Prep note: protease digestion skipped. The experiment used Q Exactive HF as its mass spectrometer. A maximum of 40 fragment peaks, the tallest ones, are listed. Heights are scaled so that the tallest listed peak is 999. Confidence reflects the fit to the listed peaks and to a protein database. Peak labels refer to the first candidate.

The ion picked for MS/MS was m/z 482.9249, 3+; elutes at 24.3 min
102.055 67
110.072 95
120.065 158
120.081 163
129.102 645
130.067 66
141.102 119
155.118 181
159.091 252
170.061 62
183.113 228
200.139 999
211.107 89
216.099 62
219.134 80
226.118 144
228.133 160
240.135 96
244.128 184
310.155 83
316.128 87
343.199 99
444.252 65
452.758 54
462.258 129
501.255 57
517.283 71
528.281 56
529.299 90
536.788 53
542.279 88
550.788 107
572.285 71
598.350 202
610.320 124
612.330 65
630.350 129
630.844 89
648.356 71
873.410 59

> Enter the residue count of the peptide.
12 amino acid residues.

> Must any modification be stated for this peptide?
No, there is none to report.

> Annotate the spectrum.
y1 = 120.065, y2 = 219.134, y4 = 462.258, y6 = 648.356, y8++ = 452.758, y9++ = 517.283, y10++ = 610.320, b2 = 228.133, y1-H2O = 102.055, y4-H2O = 444.252, y6-H2O = 630.350, b2-NH3 = 211.107, a2 = 200.139, QS internal = 216.099, DK internal = 244.128, WE internal = 316.128, VDK internal = 343.199, WEKQ internal = 572.285, imm W = 159.091

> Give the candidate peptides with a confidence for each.
NLWEKQSVDKVT
Estimated confidence: firm
Not ruled out: none in contention

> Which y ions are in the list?
y1, y2, y4, y6, y8, y9 and y10.

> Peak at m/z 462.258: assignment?
The signal at m/z 462.258 corresponds to y4, namely the last 4 residues (DKVT), charge 1+.

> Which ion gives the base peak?
m/z 200.139 is labelled a2, which refers to the first 2 residues (NL), charge 1+, minus CO.

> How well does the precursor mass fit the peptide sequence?
The calculated m/z is 482.9244, so the error is +1.0 ppm.